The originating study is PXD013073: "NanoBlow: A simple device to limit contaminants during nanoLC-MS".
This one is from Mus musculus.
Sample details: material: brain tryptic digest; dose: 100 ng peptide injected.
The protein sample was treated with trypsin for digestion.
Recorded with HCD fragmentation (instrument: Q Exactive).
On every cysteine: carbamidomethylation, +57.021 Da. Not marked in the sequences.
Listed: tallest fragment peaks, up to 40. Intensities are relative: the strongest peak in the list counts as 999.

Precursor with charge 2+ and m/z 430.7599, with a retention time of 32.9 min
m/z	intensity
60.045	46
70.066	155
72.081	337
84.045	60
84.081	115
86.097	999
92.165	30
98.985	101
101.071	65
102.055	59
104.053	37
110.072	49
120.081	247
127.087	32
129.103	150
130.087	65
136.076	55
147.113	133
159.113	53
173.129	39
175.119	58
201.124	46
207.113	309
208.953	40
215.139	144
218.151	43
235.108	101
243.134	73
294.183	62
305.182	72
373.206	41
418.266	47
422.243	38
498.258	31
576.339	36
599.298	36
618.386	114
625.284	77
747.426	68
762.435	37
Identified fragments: 60.045 (imm. S) | 72.081 (imm. V) | 84.045 (imm. E-18) | 84.081 (imm. K-17) | 86.097 (imm. L/I) | 102.055 (imm. E) | 129.103 (y1-18) | 130.087 (y1-17) | 147.113 (y1) | 201.124 (y2-17) | 215.139 (a2) | 218.151 (y2) | 243.134 (b2) | 305.182 (y3) | 418.266 (y4) | 422.243 (precursor-17^2) | 618.386 (y6) | 747.426 (y7)
First choice: IETVISAK [very high, 99%]
PTMs: none | Precursor error: +4.4 ppm | Share of listed intensity explained: 61% | Backbone bonds with an ion: 6 of 7 | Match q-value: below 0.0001 | Protein match: Tetraspanin-2 (Tspan2, Q922J6) | Location: 178-185 | Species: Mus musculus | Stretches of unproven order: T3-V4